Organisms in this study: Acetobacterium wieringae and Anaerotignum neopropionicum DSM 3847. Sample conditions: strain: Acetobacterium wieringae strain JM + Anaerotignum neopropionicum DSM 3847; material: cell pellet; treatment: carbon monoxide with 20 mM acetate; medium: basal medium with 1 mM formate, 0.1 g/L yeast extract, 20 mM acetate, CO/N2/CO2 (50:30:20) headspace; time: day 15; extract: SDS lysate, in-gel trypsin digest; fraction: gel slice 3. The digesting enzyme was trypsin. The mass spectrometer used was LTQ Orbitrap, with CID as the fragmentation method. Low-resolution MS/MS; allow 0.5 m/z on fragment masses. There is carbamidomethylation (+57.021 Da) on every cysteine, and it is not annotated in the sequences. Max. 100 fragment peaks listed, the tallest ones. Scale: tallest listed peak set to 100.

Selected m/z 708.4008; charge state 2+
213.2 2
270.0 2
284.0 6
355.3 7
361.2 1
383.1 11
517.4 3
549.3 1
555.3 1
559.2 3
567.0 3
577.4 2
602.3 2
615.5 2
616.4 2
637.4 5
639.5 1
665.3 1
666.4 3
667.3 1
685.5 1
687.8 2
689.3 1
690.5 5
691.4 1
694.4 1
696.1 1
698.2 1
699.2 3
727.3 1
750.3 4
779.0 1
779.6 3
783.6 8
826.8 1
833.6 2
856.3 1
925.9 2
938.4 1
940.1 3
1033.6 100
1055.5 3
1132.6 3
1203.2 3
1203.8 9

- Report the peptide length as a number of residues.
  Residues: 13.

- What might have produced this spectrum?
  VIAVPSVLFEGER
Estimated probability: 0.99
Next best: none found

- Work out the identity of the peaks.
  213.2 is b2, 284.0 is b3, 355.3 is a4, 383.1 is b4, 517.4 is y9++, 567.0 is y10++, 637.4 is y5, 666.4 is b7, 667.3 is b7 iso1, 750.3 is y6, 779.6 is b8, 1033.6 is y9, 1055.5 is b10, 1132.6 is y10, 1203.8 is y11

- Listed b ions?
  b2, b3, b4, b7, b8 and b10.

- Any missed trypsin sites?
  No missed sites.